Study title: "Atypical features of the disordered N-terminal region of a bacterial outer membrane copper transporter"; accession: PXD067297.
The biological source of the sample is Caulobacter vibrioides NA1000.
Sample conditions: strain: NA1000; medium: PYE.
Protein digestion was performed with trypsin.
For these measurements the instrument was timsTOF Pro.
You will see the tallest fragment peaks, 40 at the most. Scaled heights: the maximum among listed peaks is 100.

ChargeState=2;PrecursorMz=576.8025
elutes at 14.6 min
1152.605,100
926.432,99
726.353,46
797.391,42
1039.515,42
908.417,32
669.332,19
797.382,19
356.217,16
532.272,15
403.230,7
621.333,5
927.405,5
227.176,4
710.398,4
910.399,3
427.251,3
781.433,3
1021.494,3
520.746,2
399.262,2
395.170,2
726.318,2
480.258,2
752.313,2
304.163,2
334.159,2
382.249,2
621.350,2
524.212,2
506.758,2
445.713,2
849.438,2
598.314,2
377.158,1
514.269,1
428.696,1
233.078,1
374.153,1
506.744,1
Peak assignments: 304.16 y2 | 403.23 y3 | 532.27 y4 | 669.33 y5 | 726.35 y6 | 797.39 y7 | 926.43 y8 | 1039.52 y9 | 227.18 b2 | 356.22 b3 | 427.25 b4 | 621.33 b6 | 849.44 b8 | 908.42 y8-H2O | 399.26 a4 | 1152.61 parent | 395.17 internal-EAGH
Ranking:
  LIEAGHEVER [high]
PTMs: none; Elemental formula: C49H81N15O17; Calculated mass: 1151.5935 Da; Mass error: -2.6 ppm; Bond coverage: 8 of 9; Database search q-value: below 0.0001; Protein match: Glycosyltransferase (CCNA_01065, A0A0H3C5G2); Protein positions: 28-37; Observed mass: 1151.590 Da